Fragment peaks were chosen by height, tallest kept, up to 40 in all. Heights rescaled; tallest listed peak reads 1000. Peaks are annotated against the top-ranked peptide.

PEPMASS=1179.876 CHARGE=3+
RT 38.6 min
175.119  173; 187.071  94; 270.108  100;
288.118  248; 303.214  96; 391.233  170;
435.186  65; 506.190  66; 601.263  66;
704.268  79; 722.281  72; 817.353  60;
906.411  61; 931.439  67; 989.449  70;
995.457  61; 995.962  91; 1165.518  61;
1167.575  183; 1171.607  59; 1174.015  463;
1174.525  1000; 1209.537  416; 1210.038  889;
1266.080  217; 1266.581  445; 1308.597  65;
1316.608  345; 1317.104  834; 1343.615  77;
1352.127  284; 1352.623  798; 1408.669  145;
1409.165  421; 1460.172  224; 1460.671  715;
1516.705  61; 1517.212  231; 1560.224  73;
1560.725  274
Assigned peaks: 175.12 = y1; 303.21 = y2; 1167.58 = y10; 995.46 = y16++; 1174.02 = y19++; 1209.54 = y20++; 1266.08 = y21++; 1316.61 = y22++; 1352.13 = y23++; 1408.67 = y24++; 1460.17 = y25++; 1516.71 = y26++; 1560.22 = y27++; 187.07 = b2; 288.12 = b3; 506.19 = b5; 722.28 = b7; 906.41 = b9; 1165.52 = y19-NH3++; 1343.62 = y23-NH3++; 270.11 = b3-H2O; 601.26 = b6-H2O; 704.27 = b7-H2O; 817.35 = b8-H2O; 989.45 = b10-H2O; 995.96 = y16++ iso1; 1174.53 = y19++ iso1; 1210.04 = y20++ iso1; 1266.58 = y21++ iso1; 1317.10 = y22++ iso1; 1352.62 = y23++ iso1; 1409.17 = y24++ iso1; 1460.67 = y25++ iso1
Proposed peptide: GETMSLCLATLAPMEERQYMDNYTGSVNEKR - high
Modifications: none | Molecular formula: C147H237N41O52S4 | Source protein: Polyribonucleotide nucleotidyltransferase (pnp, B2UNA9) | Position in protein: 346-376 | Observed mass: 3536.606 Da | Stretches of unproven order: G1-E2, P13-E15, E16-D21, N22-E29

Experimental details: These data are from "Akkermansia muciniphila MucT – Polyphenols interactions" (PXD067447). Biological source: Akkermansia muciniphila ATCC BAA-835. The sample: strain: MucT (ATCC BAA-835); material: cells; medium: basal medium; treatment: vehicle control; time: 21 h. The digestion used trypsin. How were the spectra acquired? On Orbitrap Exploris 480, using HCD.